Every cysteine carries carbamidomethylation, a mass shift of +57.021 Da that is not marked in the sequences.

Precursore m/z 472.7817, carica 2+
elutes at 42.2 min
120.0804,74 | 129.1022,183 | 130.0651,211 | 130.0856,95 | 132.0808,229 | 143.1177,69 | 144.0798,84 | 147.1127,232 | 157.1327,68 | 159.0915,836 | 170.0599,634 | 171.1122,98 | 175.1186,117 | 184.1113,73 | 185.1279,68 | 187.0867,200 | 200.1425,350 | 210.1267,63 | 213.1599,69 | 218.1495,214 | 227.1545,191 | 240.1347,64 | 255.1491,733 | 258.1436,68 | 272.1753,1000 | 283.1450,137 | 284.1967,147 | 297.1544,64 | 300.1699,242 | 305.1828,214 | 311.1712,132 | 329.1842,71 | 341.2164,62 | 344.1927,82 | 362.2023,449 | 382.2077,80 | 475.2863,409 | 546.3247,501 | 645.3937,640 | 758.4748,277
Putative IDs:
#1 WLVALGSAK, 99%
Mods: none | Elemental formula: C45H73N11O11 | Precursor error: -0.3 ppm | Backbone bonds with an ion: 8 of 8 | Measured neutral mass: 943.549 Da
Identified fragments:
120.0804,74 unknown | 129.1022,183 y1-H2O+ | 130.0651,211 unknown | 130.0856,95 y1-NH3+ | 132.0808,229 unknown | 143.1177,69 int. VA-CO | 144.0798,84 unknown | 147.1127,232 y1+ | 157.1327,68 int. AL-CO | 159.0915,836 imm W | 170.0599,634 unknown | 171.1122,98 int. VA | 175.1186,117 unknown | 184.1113,73 unknown | 185.1279,68 int. AL | 187.0867,200 unknown | 200.1425,350 unknown | 210.1267,63 unknown | 213.1599,69 int. LV | 218.1495,214 y2+ | 227.1545,191 unknown | 240.1347,64 int. LGS-H2O | 255.1491,733 unknown | 258.1436,68 int. LGS | 272.1753,1000 a2+ | 283.1450,137 unknown | 284.1967,147 int. LVA | 297.1544,64 unknown | 300.1699,242 b2+ | 305.1828,214 y3+ | 311.1712,132 unknown | 329.1842,71 int. ALGS | 341.2164,62 int. VALG | 344.1927,82 y4-H2O+ | 362.2023,449 y4+ | 382.2077,80 unknown | 475.2863,409 y5+ | 546.3247,501 y6+ | 645.3937,640 y7+ | 758.4748,277 y8+

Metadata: The sample: run type: standard. The experiment used HCD for fragmentation. The peptides are synthetic standards.